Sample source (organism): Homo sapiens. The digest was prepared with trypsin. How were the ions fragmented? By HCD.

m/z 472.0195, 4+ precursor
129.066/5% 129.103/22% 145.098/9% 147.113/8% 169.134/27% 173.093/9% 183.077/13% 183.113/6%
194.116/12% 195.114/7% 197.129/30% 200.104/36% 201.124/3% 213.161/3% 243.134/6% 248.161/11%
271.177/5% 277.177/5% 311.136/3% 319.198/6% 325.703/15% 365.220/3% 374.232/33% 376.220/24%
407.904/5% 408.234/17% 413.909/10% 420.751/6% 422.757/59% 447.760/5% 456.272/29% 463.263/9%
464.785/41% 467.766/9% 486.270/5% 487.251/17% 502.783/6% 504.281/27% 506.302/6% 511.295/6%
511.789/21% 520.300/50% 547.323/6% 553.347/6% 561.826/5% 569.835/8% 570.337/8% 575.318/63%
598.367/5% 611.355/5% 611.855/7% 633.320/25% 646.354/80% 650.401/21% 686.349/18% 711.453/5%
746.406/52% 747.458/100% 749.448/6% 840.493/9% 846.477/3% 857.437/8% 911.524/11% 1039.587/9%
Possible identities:
#1 KAAKAQLEAQVTAAQGATK | 0.99
PTMs: none | Chemical formula: C80H141N25O27 | Monoisotopic mass: 1884.0429 Da | Precursor error: +3.2 ppm | Cleavages seen: 14 of 18 | Organism: Homo sapiens
Labelled peaks: 129.066 is internal GA | 129.103 is y1-H2O | 145.098 is internal TA-CO | 147.113 is y1 | 173.093 is internal TA | 183.113 is b2-NH3 | 200.104 is internal AQ | 201.124 is internal VT | 243.134 is internal LE | 248.161 is y2 | 271.177 is b3 | 319.198 is y3 | 376.220 is y4 | 413.909 is b12+++ | 420.751 is b8++ | 447.760 is b9-NH3++ | 456.272 is b9++ | 467.766 is prec-NH3++++ | 486.270 is y5-H2O | 487.251 is y5-NH3 | 504.281 is y5 | 511.295 is b10-H2O++ | 511.789 is b10-NH3++ | 520.300 is b10++ | 569.835 is b11++ | 570.337 is b11++ iso1 | 575.318 is y6 | 598.367 is b6 | 611.355 is b12-H2O++ | 611.855 is b12-H2O++ iso1 | 646.354 is y7 | 711.453 is b7 | 840.493 is b8 | 846.477 is y9 | 1039.587 is b10